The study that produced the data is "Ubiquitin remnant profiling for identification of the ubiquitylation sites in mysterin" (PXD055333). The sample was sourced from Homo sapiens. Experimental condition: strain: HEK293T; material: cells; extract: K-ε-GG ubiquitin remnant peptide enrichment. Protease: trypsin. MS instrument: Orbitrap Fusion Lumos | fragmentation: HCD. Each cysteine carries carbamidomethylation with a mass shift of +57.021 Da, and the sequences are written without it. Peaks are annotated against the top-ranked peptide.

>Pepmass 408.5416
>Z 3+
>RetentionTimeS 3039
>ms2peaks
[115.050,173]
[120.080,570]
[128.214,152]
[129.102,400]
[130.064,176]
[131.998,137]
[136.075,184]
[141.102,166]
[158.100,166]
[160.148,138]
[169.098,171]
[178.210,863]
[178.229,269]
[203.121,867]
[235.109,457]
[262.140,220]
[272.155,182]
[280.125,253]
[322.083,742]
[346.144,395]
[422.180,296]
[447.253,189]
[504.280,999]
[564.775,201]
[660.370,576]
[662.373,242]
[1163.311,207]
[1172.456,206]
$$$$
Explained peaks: 120.080 imm F | 129.102 y1-H2O | 203.121 a2 | 262.140 y2 | 346.144 b3 | 504.280 y3 | 660.370 y5
First choice: MVDFAGVK[GG]DK
ID confidence: probable, 90%
Runners-up: none in contention
Elemental formula: C53H86N14O17S
Error: +1.1 ppm
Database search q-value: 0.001
Protein's organism: Homo sapiens
Order not shown by the fragments: M1-D3, F4-A5, G6-V7, D9-K10